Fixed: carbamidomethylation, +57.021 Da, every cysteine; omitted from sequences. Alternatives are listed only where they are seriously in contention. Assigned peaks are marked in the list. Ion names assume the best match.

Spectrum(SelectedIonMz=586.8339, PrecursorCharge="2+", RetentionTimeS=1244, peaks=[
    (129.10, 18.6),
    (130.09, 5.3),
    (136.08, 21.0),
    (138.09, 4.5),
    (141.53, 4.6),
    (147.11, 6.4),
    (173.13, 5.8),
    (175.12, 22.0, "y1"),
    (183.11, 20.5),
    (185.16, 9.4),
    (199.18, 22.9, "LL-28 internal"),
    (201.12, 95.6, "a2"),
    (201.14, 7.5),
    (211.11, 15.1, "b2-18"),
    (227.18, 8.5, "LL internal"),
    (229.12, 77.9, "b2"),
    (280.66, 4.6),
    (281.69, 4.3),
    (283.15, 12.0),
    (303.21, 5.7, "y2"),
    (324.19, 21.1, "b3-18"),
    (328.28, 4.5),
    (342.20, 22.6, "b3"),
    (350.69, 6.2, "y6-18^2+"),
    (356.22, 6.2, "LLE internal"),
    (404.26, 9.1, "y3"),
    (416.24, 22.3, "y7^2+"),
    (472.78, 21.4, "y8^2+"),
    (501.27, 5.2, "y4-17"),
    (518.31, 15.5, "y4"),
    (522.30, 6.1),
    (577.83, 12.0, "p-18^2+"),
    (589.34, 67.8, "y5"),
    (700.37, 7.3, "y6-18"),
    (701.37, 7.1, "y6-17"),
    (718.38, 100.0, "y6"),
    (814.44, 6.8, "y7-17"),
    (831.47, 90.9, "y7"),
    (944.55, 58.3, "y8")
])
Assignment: EVLLEANTKR (prob. 0.99)
Calculated mass: 1171.6561 Da
Matched intensity: 84%
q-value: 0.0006
Neutral mass: 1171.653 Da

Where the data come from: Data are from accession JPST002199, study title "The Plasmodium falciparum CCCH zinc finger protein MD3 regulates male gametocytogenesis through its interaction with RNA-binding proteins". The study asks how the CCCH zinc finger protein MD3 controls male gametocyte development in Plasmodium falciparum. Proximity labelling (BioID) of MD3 in gametocytes, followed by mass spectrometry of the biotinylated proteins, was used to map its interaction network. Sample conditions: organism: Plasmodium falciparum. The protease here was trypsin. Acquired with HCD fragmentation.